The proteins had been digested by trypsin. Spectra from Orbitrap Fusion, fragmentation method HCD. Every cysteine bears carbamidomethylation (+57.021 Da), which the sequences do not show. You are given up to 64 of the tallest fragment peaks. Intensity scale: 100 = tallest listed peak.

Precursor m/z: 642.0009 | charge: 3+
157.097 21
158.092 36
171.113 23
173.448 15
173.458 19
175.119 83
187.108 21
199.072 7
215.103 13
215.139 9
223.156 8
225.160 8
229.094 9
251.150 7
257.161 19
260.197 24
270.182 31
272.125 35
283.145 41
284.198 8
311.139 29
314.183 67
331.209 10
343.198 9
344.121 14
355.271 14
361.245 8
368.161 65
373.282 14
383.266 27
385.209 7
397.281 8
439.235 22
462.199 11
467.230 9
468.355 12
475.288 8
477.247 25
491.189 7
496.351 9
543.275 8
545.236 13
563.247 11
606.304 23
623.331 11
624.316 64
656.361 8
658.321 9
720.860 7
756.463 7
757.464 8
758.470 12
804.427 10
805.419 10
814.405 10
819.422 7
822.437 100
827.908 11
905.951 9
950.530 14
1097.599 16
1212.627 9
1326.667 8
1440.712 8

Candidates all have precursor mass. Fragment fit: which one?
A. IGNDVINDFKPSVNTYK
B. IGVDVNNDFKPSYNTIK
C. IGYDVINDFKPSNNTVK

The answer is IGVDVNNDFKPSYNTIK, option B.

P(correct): 99%
Marked peaks: 171.113 [b_2] | 260.197 [y_2] | 270.182 [b_3] | 272.125 [internal GVD] | 344.121 [internal NND] | 361.245 [y_3] | 385.209 [b_4] | 462.199 [internal PSYN] | 475.288 [y_4] | 491.189 [internal NNDF] | 563.247 [internal PSYNT] | 720.860 [y_12^2] | 804.427 [y_7-H2O] | 822.437 [y_7] | 827.908 [y_14^2] | 905.951 [y_16^2] | 950.530 [y_8] | 1097.599 [y_9] | 1212.627 [y_10] | 1326.667 [y_11] | 1440.712 [y_12]